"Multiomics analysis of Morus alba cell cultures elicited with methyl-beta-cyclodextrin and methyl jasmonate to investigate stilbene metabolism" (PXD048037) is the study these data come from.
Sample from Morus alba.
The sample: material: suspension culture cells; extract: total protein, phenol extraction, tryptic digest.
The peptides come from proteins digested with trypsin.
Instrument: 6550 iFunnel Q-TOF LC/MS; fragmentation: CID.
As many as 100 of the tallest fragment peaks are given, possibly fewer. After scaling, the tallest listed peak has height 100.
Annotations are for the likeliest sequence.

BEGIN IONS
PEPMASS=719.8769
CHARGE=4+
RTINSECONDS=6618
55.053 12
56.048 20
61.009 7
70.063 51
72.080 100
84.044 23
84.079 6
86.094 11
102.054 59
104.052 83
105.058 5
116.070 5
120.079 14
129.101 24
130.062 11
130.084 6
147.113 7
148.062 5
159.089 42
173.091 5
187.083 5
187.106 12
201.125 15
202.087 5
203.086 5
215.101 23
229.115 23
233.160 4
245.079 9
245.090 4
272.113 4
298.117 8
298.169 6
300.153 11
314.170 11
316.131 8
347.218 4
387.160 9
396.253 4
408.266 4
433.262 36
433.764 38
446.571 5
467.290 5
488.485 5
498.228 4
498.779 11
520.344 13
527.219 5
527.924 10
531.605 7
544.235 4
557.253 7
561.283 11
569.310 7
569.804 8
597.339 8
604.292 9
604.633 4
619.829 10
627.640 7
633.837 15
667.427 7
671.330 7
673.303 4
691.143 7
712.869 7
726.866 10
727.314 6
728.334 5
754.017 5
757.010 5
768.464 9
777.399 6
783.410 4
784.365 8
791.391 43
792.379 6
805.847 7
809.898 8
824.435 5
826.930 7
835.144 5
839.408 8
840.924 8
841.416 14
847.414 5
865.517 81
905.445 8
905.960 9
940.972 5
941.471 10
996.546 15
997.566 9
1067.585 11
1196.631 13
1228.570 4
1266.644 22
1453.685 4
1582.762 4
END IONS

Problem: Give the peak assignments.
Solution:
147.113: y1
520.344: y4
667.427: y5
768.464: y6
865.517: y7
433.262: y7^2
996.546: y8
498.779: y8^2
1067.585: y9
1196.631: y10
712.869: y12^2
905.960: y15^2
941.471: y16^2
215.101: b2
314.170: b3
671.330: b6
569.310: b11^2
1266.644: b12
633.837: b12^2
726.866: b13^2
791.391: b14^2
840.924: b15^2
905.445: b16^2
940.972: b17^2
129.101: y1-H2O
130.084: y1-NH3
187.106: a2
203.086: internal AM
229.115: internal EV
298.117: internal EW-H2O
300.153: internal VEA
316.131: internal EW
544.235: internal EWEV
70.063: immonium P
72.080: immonium V
84.044: immonium E-H2O
84.079: immonium K-NH3
86.094: immonium L/I
102.054: immonium E
104.052: immonium M
120.079: immonium F
159.089: immonium W
433.764: y7^2 M+1

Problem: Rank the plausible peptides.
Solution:
#1 VDVDELKPVAAEWEVEAMPTFLFLK [99%]

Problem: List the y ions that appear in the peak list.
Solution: y1, y4, y5, y6, y7, y8, y9, y10, y12, y15 and y16.

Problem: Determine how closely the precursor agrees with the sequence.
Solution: We calculate m/z 719.8752, so the error is +2.3 ppm.

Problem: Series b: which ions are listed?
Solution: b2, b3, b6, b11, b12, b13, b14, b15, b16 and b17.